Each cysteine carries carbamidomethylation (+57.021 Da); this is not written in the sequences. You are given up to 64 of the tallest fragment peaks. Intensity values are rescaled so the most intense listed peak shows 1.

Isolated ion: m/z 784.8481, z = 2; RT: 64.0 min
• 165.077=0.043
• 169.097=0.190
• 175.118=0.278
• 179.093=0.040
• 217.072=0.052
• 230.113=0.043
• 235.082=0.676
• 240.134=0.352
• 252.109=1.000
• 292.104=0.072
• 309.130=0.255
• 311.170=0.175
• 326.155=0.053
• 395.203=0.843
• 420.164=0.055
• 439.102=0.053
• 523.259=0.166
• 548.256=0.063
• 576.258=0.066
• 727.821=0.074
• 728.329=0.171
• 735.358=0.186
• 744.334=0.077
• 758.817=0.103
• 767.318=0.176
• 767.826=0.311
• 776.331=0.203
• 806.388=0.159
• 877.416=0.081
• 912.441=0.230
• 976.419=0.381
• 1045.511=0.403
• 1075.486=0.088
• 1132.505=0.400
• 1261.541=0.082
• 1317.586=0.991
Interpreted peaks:
ion	m/z
y(1)	175.12
y(3)	395.20
y(6)	744.33
y(8)	976.42
y(9)	1075.49
y(10)	1132.51
y(12)	1317.59
y(13)^2+	727.82
b(2)	252.11
b(3)	309.13
b(2)-17	235.08
b(3)-17	292.10
b(4)-17	420.16
precursor-17^2+	776.33
Best hit: NHGQGVMTYADGYR 99%
Elemental formula: C66H97N21O22S
Error: -1.4 ppm
Share of listed intensity explained: 63%
Cleavages seen: 9 of 13
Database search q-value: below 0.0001
From protein: MORN repeat protein (SPO0425, Q5LWB7)
Position in protein: 346-359
Taxon: Ruegeria pomeroyi
Precursor neutral mass: 1567.682 Da
Order not shown by the fragments: M7-T8, Y9-D11, G12-Y13

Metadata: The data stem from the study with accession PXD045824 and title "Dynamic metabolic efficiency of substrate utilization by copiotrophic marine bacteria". Species in the dataset: Alteromonas macleodii and Ruegeria pomeroyi DSS-3. enzyme=trypsin. Analysis was carried out on Orbitrap Fusion.